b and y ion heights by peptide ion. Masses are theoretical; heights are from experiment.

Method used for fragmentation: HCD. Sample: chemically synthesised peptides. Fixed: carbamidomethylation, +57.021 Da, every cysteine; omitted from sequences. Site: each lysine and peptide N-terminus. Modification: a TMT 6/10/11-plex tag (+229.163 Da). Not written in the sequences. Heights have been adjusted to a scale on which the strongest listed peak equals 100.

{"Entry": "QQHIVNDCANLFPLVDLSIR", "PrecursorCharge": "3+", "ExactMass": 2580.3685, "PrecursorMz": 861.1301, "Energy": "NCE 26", "mz": [175.1190,312.1768,368.7188,375.2350,418.2530,456.7793,475.2745,488.3191,530.3135,532.7880,603.3461,612.8033,623.3463,648.3218,702.4145,705.3433,736.4304,761.8853,815.4985,835.4196,912.5513,949.5417,1059.6198,1064.5686,1172.7037,1224.5992,1286.7467,1357.7838], "i": [3,6,9,1,9,13,4,6,9,12,12,14,10,17,6,84,9,100,4,29,96,1,32,3,7,1,6,3], "label": ["y1","b3(2+)","b4(2+)","y3","b5(2+)","y8(2+)","b6(2+)","y4","y9(2+)","b7(2+)","y5","b8(2+)","b3","b9(2+)","y6","b10(2+)","b4","b11(2+)","y7","b12(2+)","y8","b6","y9","b7","y10","b8","y11","y12"]}

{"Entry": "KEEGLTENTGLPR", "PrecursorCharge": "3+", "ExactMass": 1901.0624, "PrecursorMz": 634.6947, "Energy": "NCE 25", "mz": [175.1190,272.1717,294.2177,358.7390,385.2558,423.2603,442.2773,451.7710,508.3130,543.3250,558.8369,587.4281,623.3582,657.3679,680.3796,730.9035,759.4142,786.4105,815.9562,864.4826,887.4581,1000.5422,1057.5636,1315.6488], "i": [17,24,14,59,4,100,13,15,55,11,39,3,66,35,21,16,56,14,82,12,27,8,25,5], "label": ["y1","y2","b1(2+)","b2(2+)","y3","b3(2+)","y4","b4(2+)","b5(2+)","y5","b6(2+)","b1","b7(2+)","y6","b8(2+)","b9(2+)","b10(2+)","y7","b11(2+)","b12(2+)","y8","y9","y10","y12"]}

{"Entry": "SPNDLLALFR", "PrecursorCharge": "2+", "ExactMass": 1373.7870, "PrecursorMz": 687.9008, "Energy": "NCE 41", "mz": [175.1190,317.2022,322.1874,435.2714,506.3085,528.2979,619.3926,643.3249,732.4767,756.4089,847.5036,869.4930,940.5301,961.5466,1053.6141,1058.5994], "i": [54,49,7,9,12,6,11,100,72,58,7,26,30,8,5,43], "label": ["y1","b1","y2","y3","y4","b3","y5","b4","y6","b5","y7","b6","b7","y8","b8","y9"]}

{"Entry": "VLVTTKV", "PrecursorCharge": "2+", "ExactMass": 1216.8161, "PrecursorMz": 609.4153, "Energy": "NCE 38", "mz": [329.2386,442.3227,445.2996,475.3441,541.3911,550.8758,576.3918,642.4388,677.4395,743.4865,776.5079,889.5920], "i": [100,77,3,21,51,38,29,21,70,13,50,71], "label": ["b1","b2","y6(2+)","y2","b3","b6(2+)","y3","b4","y4","b5","y5","y6"]}

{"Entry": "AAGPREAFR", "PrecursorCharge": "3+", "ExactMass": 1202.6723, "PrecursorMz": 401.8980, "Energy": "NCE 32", "mz": [175.1190,301.2073,322.1874,341.7135,372.2444,393.2245,406.2348,416.7249,429.2659,441.7534,452.2434,515.2876,522.2671], "i": [93,25,10,19,32,38,22,5,100,39,10,32,54], "label": ["y1","b1","y2","b5(2+)","b2","y3","b6(2+)","y7(2+)","b3","b7(2+)","y8(2+)","b8(2+)","y4"]}

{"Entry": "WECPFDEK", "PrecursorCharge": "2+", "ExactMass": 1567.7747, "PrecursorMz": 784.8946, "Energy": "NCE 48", "mz": [376.2757,416.2495,505.3183,545.2921,620.3453,705.3228,767.4137,864.4664,949.4440,1024.4971,1064.4708], "i": [63,100,68,87,16,15,5,13,2,2,5], "label": ["y1","b1","y2","b2","y3","b3","y4","y5","b5","y6","b6"]}

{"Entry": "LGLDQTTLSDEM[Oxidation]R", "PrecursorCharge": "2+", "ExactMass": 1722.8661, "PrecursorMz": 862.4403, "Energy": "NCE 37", "mz": [175.1190,322.1544,343.2543,400.2757,451.1969,513.3598,628.3867,653.2559,756.4453,857.4930,958.5406,1071.6248,1096.4939,1158.6567,1211.5209,1273.6837,1381.6263,1402.7263,1549.7617], "i": [38,11,44,34,11,24,100,1,24,21,23,13,3,8,1,35,2,12,1], "label": ["y1","y2","b1","b2","y3","b3","b4","y5","b5","b6","b7","b8","y9","b9","y10","b10","y12","b11","b12"]}

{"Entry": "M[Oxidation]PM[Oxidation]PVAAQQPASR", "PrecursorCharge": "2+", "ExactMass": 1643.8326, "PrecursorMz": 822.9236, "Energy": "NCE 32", "mz": [175.1190,262.1510,377.2056,430.2408,474.2584,512.7803,558.2994,621.2938,634.8244,686.3580,757.3951,817.4150,828.4323,888.4521,927.5007,1024.5535,1171.5889,1215.6063,1268.6416], "i": [11,3,100,18,1,8,6,6,15,4,9,4,18,4,3,56,1,5,51], "label": ["y1","y2","b1","y4","b2","y10(2+)","y5","b3","y12(2+)","y6","y7","b5","y8","b6","y9","y10","y11","b9","y12"]}

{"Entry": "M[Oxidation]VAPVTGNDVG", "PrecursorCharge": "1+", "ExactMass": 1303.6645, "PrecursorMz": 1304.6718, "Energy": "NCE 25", "mz": [377.2056,476.2740,547.3112,562.2467,743.4323,758.3679,829.4050,844.4800,901.5015,1015.5444,1130.5713,1229.6398], "i": [15,29,100,8,42,46,10,18,7,12,32,29], "label": ["b1","b2","b3","y6","b5","y8","y9","b6","b7","b8","b9","b10"]}